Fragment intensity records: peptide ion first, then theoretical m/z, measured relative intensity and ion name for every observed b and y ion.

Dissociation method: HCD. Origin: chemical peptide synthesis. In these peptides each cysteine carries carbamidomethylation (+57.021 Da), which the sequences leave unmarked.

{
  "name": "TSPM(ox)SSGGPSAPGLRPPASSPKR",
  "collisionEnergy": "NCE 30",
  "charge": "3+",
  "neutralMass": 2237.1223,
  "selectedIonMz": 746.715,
  "MZ": [175.119, 189.087, 433.175, 631.870, 667.389, 759.431, 787.942, 816.452, 839.473, 859.968, 903.484, 977.002, 1025.529],
  "height": [151, 43, 48, 288, 43, 343, 254, 711, 69, 452, 1000, 210, 141],
  "label": ["y1", "b2", "b4", "y12^2", "y13^2", "y15^2", "y16^2", "y17^2", "y8", "y18^2", "y19^2", "y20^2", "y21^2"]
}

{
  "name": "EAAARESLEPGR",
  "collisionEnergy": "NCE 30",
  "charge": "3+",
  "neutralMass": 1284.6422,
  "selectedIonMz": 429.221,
  "MZ": [165.100, 175.119, 201.087, 232.140, 329.193, 458.236, 472.251, 499.262, 507.770, 543.289, 571.320, 578.807, 658.352, 787.394, 828.421],
  "height": [145, 157, 22, 96, 1000, 183, 69, 28, 162, 423, 67, 134, 35, 16, 25],
  "label": ["y3^2", "y1", "b2", "y2", "y3", "y4", "y8^2", "b5", "y9^2", "y10^2", "y5", "y11^2", "y6", "y7", "b8"]
}

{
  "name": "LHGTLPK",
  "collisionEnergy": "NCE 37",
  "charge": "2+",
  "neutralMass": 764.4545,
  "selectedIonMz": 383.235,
  "MZ": [147.113, 244.166, 251.150, 308.172, 326.692, 357.250, 409.219, 458.297, 515.319, 522.303, 652.378],
  "height": [310, 1000, 527, 85, 318, 57, 571, 12, 166, 70, 36],
  "label": ["y1", "y2", "b2", "b3", "y6^2", "y3", "b4", "y4", "y5", "b5", "y6"]
}